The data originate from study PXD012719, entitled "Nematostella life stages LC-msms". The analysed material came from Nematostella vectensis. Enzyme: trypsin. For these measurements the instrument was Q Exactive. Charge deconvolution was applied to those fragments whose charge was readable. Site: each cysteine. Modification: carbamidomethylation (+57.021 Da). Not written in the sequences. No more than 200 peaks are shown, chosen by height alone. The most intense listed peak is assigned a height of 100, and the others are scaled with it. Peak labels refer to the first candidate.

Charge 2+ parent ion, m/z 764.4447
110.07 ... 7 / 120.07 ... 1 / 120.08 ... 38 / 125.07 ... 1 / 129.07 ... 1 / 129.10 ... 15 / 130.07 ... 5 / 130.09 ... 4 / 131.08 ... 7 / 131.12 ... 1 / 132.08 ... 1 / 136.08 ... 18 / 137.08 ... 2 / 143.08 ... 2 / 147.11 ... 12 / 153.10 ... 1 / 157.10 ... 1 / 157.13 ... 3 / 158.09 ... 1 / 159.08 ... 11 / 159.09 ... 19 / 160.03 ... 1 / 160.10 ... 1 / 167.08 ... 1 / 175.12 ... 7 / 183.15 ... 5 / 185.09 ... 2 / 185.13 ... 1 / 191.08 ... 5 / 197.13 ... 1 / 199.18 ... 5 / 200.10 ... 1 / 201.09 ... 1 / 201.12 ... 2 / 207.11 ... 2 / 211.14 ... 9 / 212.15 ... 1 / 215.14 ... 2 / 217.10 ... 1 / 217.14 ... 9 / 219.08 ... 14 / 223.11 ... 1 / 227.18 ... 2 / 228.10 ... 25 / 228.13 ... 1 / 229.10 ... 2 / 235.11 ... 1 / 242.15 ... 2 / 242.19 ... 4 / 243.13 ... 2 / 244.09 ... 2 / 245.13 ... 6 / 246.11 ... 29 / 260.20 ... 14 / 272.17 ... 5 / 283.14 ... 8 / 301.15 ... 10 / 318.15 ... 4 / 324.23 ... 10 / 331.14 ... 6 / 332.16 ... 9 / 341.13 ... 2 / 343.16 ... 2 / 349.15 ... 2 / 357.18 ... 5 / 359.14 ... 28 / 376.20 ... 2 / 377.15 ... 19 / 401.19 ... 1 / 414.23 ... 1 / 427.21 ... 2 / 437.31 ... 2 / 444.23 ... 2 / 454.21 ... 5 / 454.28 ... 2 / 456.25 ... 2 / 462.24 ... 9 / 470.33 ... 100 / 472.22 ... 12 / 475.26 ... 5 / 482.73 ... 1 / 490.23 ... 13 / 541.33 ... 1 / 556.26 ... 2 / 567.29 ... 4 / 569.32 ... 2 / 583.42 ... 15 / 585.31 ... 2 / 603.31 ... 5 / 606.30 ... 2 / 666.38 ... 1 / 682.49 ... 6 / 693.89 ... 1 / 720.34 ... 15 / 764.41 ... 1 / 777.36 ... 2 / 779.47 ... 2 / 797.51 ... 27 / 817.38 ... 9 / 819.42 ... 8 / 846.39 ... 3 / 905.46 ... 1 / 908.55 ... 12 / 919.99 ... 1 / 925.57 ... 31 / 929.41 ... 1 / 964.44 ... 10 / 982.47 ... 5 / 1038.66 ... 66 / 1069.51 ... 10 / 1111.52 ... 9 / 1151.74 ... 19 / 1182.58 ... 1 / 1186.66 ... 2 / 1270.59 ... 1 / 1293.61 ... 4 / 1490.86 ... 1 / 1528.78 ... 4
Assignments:
129.10	y(1)-H2O
130.09	y(1)-NH3
131.08	a(2)
147.11	y(1)
159.08	b(2)
183.15	int(LP-CO)
191.08	int(SM-CO)
199.18	int(IL-CO)
211.14	int(LP)
212.15	int(LP) isotope
217.14	int(MI-CO)
219.08	int(SM)
227.18	int(IL)
228.10	b(3)-H2O
229.10	b(3)-H2O isotope
242.15	int(LQ)
242.19	y(2)-H2O
244.09	int(QD)
245.13	int(MI)
246.11	b(3)
260.20	y(2)
324.23	int(LPL)
332.16	int(SMI)
343.16	int(QDV)
349.15	a(4)
357.18	int(LQD)
359.14	b(4)-H2O
377.15	b(4)
437.31	int(LPLL)
456.25	int(LQDV)
462.24	a(5)
470.33	y(4)
472.22	b(5)-H2O
490.23	b(5)
583.42	y(5)
585.31	b(6)-H2O
682.49	y(6)
797.51	y(7)
908.55	y(8)-NH3
925.57	y(8)
1038.66	y(9)
1151.74	y(10)
Proposed peptide: SASMILQDVLPLLK
Reliability: very strong
Calculated mass: 1526.8742 Da
Error: +0.4 ppm
Bond coverage: 11 of 13
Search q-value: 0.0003
From protein: Rho GTPase-activating protein 44 (NEMVEDRAFT_v1g159777, A7RKJ0)
Precursor neutral mass: 1526.875 Da
Residues the ladder does not order: S1-A2, P11-L12